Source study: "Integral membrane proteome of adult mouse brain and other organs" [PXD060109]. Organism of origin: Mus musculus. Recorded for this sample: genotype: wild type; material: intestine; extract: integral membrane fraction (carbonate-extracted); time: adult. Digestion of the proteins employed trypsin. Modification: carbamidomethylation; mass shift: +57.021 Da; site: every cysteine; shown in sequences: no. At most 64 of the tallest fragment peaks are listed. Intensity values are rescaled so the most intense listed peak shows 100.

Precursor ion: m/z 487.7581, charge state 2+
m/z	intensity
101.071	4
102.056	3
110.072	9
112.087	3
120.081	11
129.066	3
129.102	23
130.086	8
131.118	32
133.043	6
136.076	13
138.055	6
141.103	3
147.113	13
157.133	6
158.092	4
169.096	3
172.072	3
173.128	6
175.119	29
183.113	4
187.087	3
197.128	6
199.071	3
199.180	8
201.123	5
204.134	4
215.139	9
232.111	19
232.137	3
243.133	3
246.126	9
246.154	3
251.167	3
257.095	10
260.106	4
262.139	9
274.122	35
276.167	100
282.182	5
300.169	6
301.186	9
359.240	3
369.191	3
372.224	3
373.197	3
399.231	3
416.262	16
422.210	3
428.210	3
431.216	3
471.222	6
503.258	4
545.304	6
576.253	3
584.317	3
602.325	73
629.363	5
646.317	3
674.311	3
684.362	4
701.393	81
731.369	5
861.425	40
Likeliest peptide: ICVGEGLAR (prob. 0.99)
Molecular formula: C40H71N13O13S
Monoisotopic mass: 973.5015 Da
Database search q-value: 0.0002
Observed mass: 973.502 Da
Stretches of unproven order: none
Interpreted peaks: y1 at 175.119, y2 at 246.154, y3 at 359.240, y4 at 416.262, y5 at 545.304, y6 at 602.325, y7 at 701.393, y8 at 861.425, y8^2 at 431.216, b2 at 274.122, y1-17 at 158.092, y4-17 at 399.231, y6-18 at 584.317, y7-17 at 684.362, y8-18^2 at 422.210, a2 at 246.126, int. CV-28 at 232.111, int. CV at 260.106, immonium E at 102.056, immonium R-17 at 112.087, immonium C(cam) at 133.043